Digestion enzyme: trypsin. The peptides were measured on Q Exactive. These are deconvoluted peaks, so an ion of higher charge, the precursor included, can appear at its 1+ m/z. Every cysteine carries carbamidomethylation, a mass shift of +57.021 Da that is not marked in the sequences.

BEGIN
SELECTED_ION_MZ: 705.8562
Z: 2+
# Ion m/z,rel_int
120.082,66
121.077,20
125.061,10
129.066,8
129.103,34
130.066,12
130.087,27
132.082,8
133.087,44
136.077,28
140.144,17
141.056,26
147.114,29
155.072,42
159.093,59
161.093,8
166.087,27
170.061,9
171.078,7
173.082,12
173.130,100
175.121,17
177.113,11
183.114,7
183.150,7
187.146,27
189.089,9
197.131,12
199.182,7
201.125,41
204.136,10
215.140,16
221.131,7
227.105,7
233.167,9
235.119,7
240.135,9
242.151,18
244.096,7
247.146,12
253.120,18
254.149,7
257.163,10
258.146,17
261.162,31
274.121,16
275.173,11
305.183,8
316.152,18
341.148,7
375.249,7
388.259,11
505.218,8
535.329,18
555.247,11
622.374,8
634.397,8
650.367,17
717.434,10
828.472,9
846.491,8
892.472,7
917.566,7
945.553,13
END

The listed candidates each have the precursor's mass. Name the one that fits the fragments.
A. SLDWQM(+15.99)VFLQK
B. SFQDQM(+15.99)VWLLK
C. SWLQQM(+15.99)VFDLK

A fits best. A count of matched b and y ions gives 7 for A, 1 for B and 2 for C.

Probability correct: 0.99
Fragment assignments: Imm-F (120.082) | y1-H2O (129.103) | y1-NH3 (130.087) | y1 (147.114) | Imm-W (159.093) | a2 (173.130) | b2-H2O (183.114) | b2 (201.125) | y2-H2O (257.163) | y2-NH3 (258.146) | y2 (275.173) | b3 (316.152) | y3 (388.259) | y4 (535.329) | y5 (634.397) | y6-CH4SO (717.434) | y7-NH3 (892.472)